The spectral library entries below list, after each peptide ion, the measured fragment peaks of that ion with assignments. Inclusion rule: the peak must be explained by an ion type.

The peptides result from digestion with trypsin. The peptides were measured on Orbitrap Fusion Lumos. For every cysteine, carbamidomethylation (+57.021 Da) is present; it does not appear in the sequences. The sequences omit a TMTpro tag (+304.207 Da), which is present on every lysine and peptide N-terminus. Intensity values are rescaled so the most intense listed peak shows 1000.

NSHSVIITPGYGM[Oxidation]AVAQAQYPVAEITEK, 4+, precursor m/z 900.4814
169.13: 156 [internal-PV-CO]; 197.13: 157 [internal-PV]; 268.17: 141 [internal-PVA];
365.69: 305 [b4^2]; 397.21: 272 [internal-PVAE]; 406.22: 392 [b5-H2O^2];
415.23: 639 [b5^2]; 451.32: 692 [y1]; 471.77: 788 [b6^2];
528.31: 351 [b7^2]; 569.83: 399 [b8-H2O^2]; 578.84: 294 [b8^2];
580.36: 424 [y2]; 595.85: 216 [y8^2]; 655.87: 161 [b10^2];
681.41: 1000 [y3]; 765.91: 299 [b12^2]; 766.42: 351 [b12^2+i];
794.50: 377 [y4]; 829.45: 302 [b5]; 839.43: 231 [b13^2];
874.95: 346 [b14^2]; 923.53: 218 [y5]; 942.54: 325 [b6];
994.58: 231 [y6]; 1055.61: 543 [b7]; 1138.65: 264 [b8-H2O];
1156.67: 377 [b8]; 1190.70: 460 [y8]
Probability correct: 99%

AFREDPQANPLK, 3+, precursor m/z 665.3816
226.12: 37 [internal-PQ]; 305.21: 43 [tag ion]; 331.23: 40 [y3^2];
376.25: 59 [b1]; 451.32: 257 [y1]; 462.25: 1000 [b5^2];
564.40: 50 [y2]; 574.80: 52 [b7^2]; 661.46: 288 [y3];
667.34: 156 [b9^2]; 775.50: 78 [y4]; 846.54: 41 [y5];
906.46: 111 [b5-NH3]; 923.49: 249 [b5]; 1071.65: 226 [y7];
1333.68: 71 [b9]; 1334.69: 79 [b9+i]
Probability correct: 99%